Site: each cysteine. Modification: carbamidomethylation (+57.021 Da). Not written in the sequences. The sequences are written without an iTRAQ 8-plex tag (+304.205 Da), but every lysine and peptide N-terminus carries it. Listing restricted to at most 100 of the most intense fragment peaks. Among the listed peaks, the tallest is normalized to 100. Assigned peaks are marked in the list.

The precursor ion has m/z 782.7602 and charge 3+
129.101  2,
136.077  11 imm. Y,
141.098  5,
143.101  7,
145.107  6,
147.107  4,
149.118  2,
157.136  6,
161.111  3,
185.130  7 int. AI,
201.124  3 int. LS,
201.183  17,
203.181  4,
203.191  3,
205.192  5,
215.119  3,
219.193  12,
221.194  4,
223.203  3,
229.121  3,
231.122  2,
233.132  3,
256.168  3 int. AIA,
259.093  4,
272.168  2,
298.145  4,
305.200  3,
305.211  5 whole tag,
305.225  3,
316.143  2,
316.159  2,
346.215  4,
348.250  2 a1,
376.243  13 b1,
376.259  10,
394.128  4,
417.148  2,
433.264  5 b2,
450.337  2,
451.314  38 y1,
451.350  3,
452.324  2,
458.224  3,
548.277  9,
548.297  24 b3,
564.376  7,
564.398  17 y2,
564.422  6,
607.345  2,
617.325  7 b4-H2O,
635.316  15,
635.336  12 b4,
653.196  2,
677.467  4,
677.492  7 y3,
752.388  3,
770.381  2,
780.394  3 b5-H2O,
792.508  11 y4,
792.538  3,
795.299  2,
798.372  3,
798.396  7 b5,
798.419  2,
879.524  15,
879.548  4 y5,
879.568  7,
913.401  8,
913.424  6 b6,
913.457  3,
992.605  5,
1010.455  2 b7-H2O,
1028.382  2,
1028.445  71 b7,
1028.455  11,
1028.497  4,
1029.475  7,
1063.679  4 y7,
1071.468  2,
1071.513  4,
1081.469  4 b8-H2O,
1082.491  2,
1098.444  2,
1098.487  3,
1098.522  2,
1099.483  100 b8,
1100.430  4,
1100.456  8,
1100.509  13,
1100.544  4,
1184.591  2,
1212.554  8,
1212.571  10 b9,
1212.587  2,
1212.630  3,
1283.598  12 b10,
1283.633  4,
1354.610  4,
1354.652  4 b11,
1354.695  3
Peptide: AGDSYDDAIAALSDLLK (99%)
Modified residues: only the fixed ones | Elemental formula: C89[13C]14H168N24[15N]2O35 | Calculated monoisotopic mass: 2345.2576 Da | Backbone bonds with an ion: 16 of 16 | Neutral mass: 2345.259 Da | Specificity: one end was not made by the enzyme

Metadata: Material from Arachis hypogaea was analysed. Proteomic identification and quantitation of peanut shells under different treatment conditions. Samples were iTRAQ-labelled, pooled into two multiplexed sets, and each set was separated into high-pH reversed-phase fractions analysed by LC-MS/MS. Sample conditions: run type: fraction series; material: shell; extract: high-pH reversed-phase peptide fraction; itraq channels: mixed treatment conditions. Proteins were subjected to digestion with trypsin. Source instrument: TripleTOF 5600.